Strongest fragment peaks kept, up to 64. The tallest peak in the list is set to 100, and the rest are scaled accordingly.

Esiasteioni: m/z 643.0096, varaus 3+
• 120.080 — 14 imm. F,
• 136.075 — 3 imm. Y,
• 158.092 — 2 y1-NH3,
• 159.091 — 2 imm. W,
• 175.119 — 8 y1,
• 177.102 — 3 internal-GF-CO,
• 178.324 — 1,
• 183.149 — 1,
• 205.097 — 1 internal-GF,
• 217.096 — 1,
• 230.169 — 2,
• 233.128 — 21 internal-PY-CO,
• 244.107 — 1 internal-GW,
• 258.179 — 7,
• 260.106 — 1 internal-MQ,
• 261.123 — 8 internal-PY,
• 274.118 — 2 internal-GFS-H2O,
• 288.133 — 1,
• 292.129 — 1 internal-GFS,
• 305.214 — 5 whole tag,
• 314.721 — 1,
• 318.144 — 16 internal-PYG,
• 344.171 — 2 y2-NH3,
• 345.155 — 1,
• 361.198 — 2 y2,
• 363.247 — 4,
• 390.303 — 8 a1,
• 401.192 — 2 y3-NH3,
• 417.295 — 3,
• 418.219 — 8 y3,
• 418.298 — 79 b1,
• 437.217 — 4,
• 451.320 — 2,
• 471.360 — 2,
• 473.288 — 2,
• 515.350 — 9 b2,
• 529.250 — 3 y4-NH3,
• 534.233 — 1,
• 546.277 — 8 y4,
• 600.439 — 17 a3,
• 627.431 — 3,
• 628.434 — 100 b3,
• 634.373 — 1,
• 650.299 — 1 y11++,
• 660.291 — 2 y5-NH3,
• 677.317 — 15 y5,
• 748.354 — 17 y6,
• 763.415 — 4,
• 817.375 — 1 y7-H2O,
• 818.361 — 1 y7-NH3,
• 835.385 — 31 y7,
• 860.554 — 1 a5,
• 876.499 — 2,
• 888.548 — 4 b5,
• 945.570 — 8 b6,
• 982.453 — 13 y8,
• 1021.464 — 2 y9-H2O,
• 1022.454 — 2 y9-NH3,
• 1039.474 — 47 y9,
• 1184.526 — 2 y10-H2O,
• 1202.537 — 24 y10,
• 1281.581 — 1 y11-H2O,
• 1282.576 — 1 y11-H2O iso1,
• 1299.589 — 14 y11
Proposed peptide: [TMTpro]-LPLPYGFSAMQGWR 99%
Share of listed intensity explained: 92%; Bonds covered: 13 of 13; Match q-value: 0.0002; From protein: Protein phosphatase 1G (PPM1G, O15355); Protein positions: 23-36; Species: Homo sapiens

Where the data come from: The analysed material came from Homo sapiens. The sample: strain: SK-N-BE(2)C; material: cells; medium: DMEM with 10% fetal bovine serum; mixed conditions: Regorafenib vs DMSO vehicle, DHODH shRNA knockdown vs LacZ control; fraction: fraction 7. Cleavage enzyme: trypsin. Spectra were recorded on Orbitrap Fusion Lumos using HCD fragmentation.